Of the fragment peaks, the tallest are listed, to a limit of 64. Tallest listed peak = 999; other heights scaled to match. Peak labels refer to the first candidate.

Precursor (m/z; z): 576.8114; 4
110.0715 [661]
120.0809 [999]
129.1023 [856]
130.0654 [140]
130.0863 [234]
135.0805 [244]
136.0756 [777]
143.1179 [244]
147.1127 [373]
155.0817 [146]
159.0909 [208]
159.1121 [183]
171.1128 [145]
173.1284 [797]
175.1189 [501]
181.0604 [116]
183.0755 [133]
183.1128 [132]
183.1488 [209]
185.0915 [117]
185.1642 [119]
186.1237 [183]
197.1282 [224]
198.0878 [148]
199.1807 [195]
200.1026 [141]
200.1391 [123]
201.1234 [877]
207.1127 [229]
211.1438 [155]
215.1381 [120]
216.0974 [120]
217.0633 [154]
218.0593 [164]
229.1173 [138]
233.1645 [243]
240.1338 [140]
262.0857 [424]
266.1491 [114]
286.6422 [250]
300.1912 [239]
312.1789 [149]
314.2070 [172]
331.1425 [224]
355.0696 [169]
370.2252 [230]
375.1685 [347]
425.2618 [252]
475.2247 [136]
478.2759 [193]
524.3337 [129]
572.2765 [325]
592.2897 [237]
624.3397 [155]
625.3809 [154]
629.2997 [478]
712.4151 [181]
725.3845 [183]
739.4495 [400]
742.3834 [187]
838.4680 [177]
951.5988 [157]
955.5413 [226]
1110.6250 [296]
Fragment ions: {"imm. H": 110.0715, "y1": 175.1189, "b2-CH4SO": 198.0878, "b2": 262.0857, "y2": 312.1789, "b3": 375.1685, "y3": 425.2618, "y4": 524.3337, "y11++": 624.3397, "y5": 625.3809, "y6": 712.4151, "y10": 1110.6250}
ID: M(+15.99)NILGSQSPLHPSTLSTVIHR (confidence 0.99)
Modified residues: oxidation on M1 | Elemental formula: C99H166N30O31S | Calculated mass: 2303.2056 Da | Mass error: +4.7 ppm | Intensity explained: 20% | Bonds covered: 10 of 20 | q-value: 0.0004 | Species: Homo sapiens | Order taken from the database: M1-N2, L4-L10, P12-L15

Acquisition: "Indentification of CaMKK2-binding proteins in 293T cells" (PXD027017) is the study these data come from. Origin (species): Homo sapiens. Conditions of this sample: strain: HEK293T; material: cells; genotype: overexpression of Flag-CaMKK2; treatment: pull-down with bait Flag-CaMKK2; extract: anti-Flag immunoprecipitate. Proteolytic enzyme: trypsin. Which instrument and fragmentation? Q Exactive and HCD.